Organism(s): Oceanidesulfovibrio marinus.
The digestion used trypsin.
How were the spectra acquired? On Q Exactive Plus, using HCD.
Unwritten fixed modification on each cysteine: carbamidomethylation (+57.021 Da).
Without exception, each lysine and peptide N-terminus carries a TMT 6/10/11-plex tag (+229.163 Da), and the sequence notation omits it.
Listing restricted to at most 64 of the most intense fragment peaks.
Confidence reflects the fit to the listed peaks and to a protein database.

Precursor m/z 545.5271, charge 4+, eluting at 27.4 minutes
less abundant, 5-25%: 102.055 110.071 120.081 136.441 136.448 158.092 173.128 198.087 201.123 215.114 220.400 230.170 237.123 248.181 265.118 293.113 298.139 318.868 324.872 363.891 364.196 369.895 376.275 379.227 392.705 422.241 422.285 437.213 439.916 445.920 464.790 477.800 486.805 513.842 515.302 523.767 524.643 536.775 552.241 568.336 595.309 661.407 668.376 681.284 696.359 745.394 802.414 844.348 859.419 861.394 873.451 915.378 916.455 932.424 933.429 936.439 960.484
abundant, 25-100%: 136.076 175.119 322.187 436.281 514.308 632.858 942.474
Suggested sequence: KFHTYEAYEDDFR
Confidence: near certain
Formula: C95[13C]8H145N21[15N]2O29; Theoretical neutral mass: 2178.0788 Da; Precursor mass error: +0.2 ppm; Intensity explained: 53%; Bond coverage: 10 of 12; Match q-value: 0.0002; From protein: Menaquinol oxidoreductase (DQK91_17335, A0A6P1ZDW8); Protein positions: 307-319; Protein's organism: Oceanidesulfovibrio marinus; Observed mass: 2178.079 Da; Order not shown by the fragments: K1-H3
Ions assigned:
ion	m/z
immonium Y	136.076
y2	322.187
y1	175.119
b6++	632.858
b3++	436.281
b7++	668.376
b4++	486.805
whole tag	230.170
y5	681.284
y1-NH3	158.092
b6+++	422.241
y4	552.241
b4+++	324.872
y6	844.348
b4-H2O++	477.800
immonium H	110.071
b5++	568.336
b7+++	445.920
y3	437.213
immonium E	102.055
immonium F	120.081
y7	915.378
int(TY)	265.118
int(YE)	293.113
int(TY-CO)	237.123
b5+++	379.227